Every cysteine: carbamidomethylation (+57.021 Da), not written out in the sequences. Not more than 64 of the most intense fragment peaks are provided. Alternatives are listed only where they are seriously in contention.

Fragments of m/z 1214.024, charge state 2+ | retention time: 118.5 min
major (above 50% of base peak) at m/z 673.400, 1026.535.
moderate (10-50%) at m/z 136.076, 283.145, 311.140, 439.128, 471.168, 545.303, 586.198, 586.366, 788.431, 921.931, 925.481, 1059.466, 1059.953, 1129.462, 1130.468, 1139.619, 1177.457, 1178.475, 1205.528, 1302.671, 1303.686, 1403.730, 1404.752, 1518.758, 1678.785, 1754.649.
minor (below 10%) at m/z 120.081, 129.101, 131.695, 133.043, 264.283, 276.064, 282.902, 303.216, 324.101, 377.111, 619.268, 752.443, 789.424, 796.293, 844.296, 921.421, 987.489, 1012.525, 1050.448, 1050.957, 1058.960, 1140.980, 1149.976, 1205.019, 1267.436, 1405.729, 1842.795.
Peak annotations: [(120.081, "F immonium"), (129.101, "y1-H2O"), (133.043, "C(cam) immonium"), (136.076, "Y immonium"), (276.064, "internal-CD"), (283.145, "a2"), (303.216, "y2"), (311.140, "b2"), (324.101, "internal-YC"), (377.111, "internal-CDT"), (439.128, "internal-YCD"), (471.168, "b3"), (586.198, "b4"), (586.366, "y5"), (673.400, "y6"), (788.431, "y7"), (921.421, "y15 2+"), (921.931, "y15 2+ isotope"), (925.481, "y8"), (1026.535, "y9"), (1050.448, "y17-NH3 2+"), (1050.957, "y17-NH3 2+ isotope"), (1058.960, "y17 2+"), (1139.619, "y10"), (1140.980, "b18 2+"), (1205.019, "parent-H2O 2+"), (1302.671, "y11"), (1403.730, "y12"), (1518.758, "y13"), (1678.785, "y14"), (1754.649, "b13")]
Assignment: FYCDYCDTYLTHDSPSVRK, 99%
Modified residues: only the fixed ones
Calculated mass: 2426.0307 Da
Matched intensity: 69%
Bond coverage: 15 of 18
Protein match: U1 small nuclear ribonucleoprotein C (SNRPC, P09234)
Residues: 4-22
Organism: Homo sapiens
Order not fixed by the main ion series: F1-Y2, P15-V17

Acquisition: The sample was obtained from Homo sapiens. The peptides come from proteins digested with trypsin. The peptide ions were fragmented by HCD.